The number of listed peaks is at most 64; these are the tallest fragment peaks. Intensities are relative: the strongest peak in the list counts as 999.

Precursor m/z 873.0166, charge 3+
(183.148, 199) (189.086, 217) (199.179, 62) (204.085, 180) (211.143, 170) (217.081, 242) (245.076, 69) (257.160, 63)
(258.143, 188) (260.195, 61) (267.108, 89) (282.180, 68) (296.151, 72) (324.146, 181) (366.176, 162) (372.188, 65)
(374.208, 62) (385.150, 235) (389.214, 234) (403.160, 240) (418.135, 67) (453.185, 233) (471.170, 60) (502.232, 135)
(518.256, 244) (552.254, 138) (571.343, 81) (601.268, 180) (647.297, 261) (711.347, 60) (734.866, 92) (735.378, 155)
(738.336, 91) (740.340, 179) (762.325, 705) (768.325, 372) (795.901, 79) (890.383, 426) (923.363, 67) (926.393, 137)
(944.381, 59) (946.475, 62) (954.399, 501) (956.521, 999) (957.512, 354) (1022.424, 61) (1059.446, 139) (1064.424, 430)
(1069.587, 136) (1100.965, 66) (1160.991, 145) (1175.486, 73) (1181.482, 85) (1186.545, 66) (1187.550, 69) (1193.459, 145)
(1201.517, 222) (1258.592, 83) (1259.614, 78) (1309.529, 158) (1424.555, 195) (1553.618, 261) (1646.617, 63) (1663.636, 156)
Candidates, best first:
1. DTWVEHWPEEDEC(pam)QDEENQK [90%]
Matched intensity: 59% | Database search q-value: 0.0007 | Protein: Complement C3 (C3, P01024) | Measured neutral mass: 2616.028 Da
Labelled peaks: 189.086 = a_2; 217.081 = b_2; 245.076 = int ED; 257.160 = y_2-18; 258.143 = y_2-17; 267.108 = int EH; 296.151 = int HW-28; 324.146 = int HW; 366.176 = int VEH; 372.188 = y_3-17; 385.150 = b_3-18; 389.214 = y_3; 403.160 = b_3; 418.135 = int C(pam)QD; 453.185 = int EHW; 471.170 = int PEED; 502.232 = b_4; 518.256 = y_4; 552.254 = int WVEH; 647.297 = y_5; 762.325 = y_6; 768.325 = b_6; 890.383 = y_7; 954.399 = b_7; 1064.424 = y_8; 1193.459 = y_9; 1309.529 = b_10; 1424.555 = b_11; 1553.618 = b_12; 1646.617 = y_13-17; 1663.636 = y_13

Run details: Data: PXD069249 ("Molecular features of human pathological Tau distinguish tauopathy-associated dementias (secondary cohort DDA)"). Taxon: Homo sapiens. Recorded for this sample: material: brain tissue, Brodmann area 39; extract: sarkosyl-insoluble fraction; clinical group: progressive supranuclear palsy. Peptides were produced with trypsin as the protease. Mass spectrometer Q Exactive HF, fragmentation HCD.